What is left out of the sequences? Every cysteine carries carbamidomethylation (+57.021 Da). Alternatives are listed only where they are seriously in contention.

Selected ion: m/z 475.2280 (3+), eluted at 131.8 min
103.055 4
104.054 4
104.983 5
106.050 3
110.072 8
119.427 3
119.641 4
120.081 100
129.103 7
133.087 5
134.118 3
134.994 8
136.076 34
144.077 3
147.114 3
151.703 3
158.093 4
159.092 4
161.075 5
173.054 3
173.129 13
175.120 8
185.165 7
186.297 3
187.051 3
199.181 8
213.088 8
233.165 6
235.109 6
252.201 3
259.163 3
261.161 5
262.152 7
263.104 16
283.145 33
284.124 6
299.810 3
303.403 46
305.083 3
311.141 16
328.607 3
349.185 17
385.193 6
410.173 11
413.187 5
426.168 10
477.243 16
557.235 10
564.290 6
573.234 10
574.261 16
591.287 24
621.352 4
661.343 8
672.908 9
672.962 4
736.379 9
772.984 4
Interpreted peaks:
175.120  y1 +R
262.152  y2 +S
349.185  y3 +S
477.243  y4 +Q
591.287  y5 +N
311.141  b2 +FY
573.234  b4 +FD
158.093  y1-NH3
574.261  y5-NH3
283.145  a2
233.165  FL-CO internal
235.109  FD-CO internal
261.161  FL internal
263.104  FD internal
410.173  FDF internal
426.168  YFD internal
120.081  imm. F
136.076  imm. Y
Best hit: FYFDFLNQSSR (prob. 0.99)
Mods: none
Precursor mass error: +3.8 ppm
Share of listed intensity explained: 58%
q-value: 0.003
Source protein: GH16740p (GstT4, Q8MRM0)
Residues: 7-17
Observed mass: 1422.662 Da
Order not shown by the fragments: F1-Y2, F3-D4, F5-L6

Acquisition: This sample is of Drosophila melanogaster origin. Digested with trypsin. Fragmentation used: HCD.